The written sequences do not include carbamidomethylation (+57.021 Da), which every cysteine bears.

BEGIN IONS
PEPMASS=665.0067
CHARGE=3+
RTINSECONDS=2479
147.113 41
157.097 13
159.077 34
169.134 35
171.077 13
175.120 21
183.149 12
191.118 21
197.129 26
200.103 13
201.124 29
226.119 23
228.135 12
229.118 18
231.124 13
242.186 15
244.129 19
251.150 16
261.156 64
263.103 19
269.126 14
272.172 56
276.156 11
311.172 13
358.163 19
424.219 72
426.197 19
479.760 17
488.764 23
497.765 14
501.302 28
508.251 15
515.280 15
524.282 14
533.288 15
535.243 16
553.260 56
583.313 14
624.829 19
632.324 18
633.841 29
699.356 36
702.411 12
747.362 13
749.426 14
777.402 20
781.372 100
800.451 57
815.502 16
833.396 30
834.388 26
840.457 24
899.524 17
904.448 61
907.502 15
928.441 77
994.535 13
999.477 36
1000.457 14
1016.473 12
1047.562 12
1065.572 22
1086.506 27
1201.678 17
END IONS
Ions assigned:
147.113: y1
159.077: int GT
201.124: int DI-CO
229.118: int DI
242.186: b2
244.129: y2-NH3
251.150: int HL
261.156: y2
263.103: int FD
358.163: int DIE
424.219: y3
488.764: b9-H2O++
497.765: b9++
508.251: int HLQE
524.282: b10-H2O++
533.288: b10++
553.260: y4
749.426: b6
781.372: y6
907.502: b8
928.441: y7
994.535: b9
999.477: y8
1047.562: b10-H2O
1065.572: b10
1086.506: y9
First choice: LKHLQEGTSAFDIEYNK (99%)
Chemical formula: C89H137N23O29
Theoretical neutral mass: 1991.9953 Da
Bond coverage: 10 of 16
Taxon: Myxococcus xanthus
Observed mass: 1991.998 Da
Residues the ladder does not order: L1-K2, H3-E6, G7-T8, D12-I13

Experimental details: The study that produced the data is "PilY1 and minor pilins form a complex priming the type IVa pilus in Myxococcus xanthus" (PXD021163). The material is from Myxococcus xanthus DK 1622. The sample: strain: DK1622 derivative. The peptides come from proteins digested with trypsin. Tandem mass spectra were obtained on Q Exactive.